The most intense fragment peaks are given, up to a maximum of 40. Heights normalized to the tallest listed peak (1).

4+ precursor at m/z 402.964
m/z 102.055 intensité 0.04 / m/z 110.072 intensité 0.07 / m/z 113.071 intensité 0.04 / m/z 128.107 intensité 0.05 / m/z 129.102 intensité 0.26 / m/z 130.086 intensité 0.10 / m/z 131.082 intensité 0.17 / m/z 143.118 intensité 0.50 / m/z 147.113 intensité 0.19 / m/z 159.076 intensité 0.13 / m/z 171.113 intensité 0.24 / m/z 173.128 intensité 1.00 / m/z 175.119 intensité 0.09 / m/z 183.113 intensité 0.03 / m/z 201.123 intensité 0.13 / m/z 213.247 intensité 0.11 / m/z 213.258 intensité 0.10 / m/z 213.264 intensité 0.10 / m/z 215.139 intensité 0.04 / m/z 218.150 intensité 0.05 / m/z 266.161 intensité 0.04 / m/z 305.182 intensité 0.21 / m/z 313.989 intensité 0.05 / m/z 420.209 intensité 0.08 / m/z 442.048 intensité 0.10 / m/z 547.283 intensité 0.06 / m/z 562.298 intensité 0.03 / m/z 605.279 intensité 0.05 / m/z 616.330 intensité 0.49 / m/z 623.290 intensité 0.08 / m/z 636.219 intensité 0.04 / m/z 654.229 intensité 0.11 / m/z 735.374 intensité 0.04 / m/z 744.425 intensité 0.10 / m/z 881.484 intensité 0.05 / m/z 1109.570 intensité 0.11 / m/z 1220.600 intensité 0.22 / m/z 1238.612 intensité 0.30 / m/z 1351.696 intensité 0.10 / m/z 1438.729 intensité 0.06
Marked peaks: 147.113 -> y1 | 218.150 -> y2 | 305.182 -> y3 | 420.209 -> y4 | 616.330 -> y6 | 744.425 -> y7 | 881.484 -> y8 | 1109.570 -> y10 | 1238.612 -> y11 | 1351.696 -> y12 | 1438.729 -> y13 | 171.113 -> b2 | 129.102 -> y1-H2O | 130.086 -> y1-NH3 | 201.123 -> y2-NH3 | 1220.600 -> y11-H2O | 143.118 -> a2 | 131.082 -> internal AS-CO | 159.076 -> internal AS | 266.161 -> internal HK | 102.055 -> Imm-E | 110.072 -> Imm-H
Possible identities:
#1 VASIENNHKPVDSAK: 99%
Chemical formula: C68H113N21O24
Theoretical neutral mass: 1607.8267 Da
Bonds covered: 11 of 14
Protein: Eukaryotic translation initiation factor 5B (LOC107794762, A0A1S4A859)
Neutral mass: 1607.827 Da
Residues whose order the peaks leave open: V1-A2, P10-V11

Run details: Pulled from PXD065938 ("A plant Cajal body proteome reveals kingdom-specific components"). Sample origin: Nicotiana benthamiana. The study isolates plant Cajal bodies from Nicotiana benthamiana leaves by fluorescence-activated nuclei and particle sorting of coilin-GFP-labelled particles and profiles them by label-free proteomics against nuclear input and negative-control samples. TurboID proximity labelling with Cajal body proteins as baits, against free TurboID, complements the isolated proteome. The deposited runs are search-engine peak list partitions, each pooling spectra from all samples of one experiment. Recorded for this sample: material: leaf; extract: streptavidin-enriched biotinylated proteins; treatment: biotin labelling; method: Q Exactive HF, top7; pooled peak list. The digestion used trypsin. The peak lists were processed by MaxQuant, which moves fragments of known charge to their 1+ m/z.